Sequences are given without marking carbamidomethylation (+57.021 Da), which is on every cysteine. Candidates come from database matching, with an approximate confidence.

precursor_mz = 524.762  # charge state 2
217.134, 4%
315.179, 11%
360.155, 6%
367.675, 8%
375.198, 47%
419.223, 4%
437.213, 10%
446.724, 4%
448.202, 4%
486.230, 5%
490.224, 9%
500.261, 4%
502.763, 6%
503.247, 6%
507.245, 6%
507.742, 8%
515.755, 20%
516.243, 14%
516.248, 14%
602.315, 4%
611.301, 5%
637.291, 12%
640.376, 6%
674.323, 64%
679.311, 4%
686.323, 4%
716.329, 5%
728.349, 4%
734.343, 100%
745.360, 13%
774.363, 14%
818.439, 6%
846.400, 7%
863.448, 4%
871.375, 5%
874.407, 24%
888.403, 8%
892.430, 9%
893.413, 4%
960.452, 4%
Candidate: ASRPFDAER
Estimated probability: 99%
Mods: none | Observed mass: 1047.509 Da | Order not fixed by the main ion series: A1-R3
Peak identities:
b(3)	315.179
internal-PFD	360.155
y(6) 2+	367.675
y(3)	375.198
y(7)-NH3 2+	437.213
y(4)	490.224
p-H2O 2+	515.755
p-NH3 2+	516.248
y(5)	637.291
b(6)	674.323
y(6)-H2O	716.329
y(6)	734.343
b(7)	745.360
b(8)	874.407
y(8)-NH3	960.452

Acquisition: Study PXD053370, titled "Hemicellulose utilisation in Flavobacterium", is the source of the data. Taxonomy: Flavobacterium sp. F52. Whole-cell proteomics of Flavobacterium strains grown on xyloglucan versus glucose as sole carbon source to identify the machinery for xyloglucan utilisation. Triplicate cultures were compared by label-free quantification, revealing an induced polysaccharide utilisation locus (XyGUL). Experimental condition: strain: DSM2064 (UW101); material: whole cells; medium: minimal A medium with xyloglucan. The peptides come from proteins digested with trypsin. The instrument in this experiment was Orbitrap Fusion.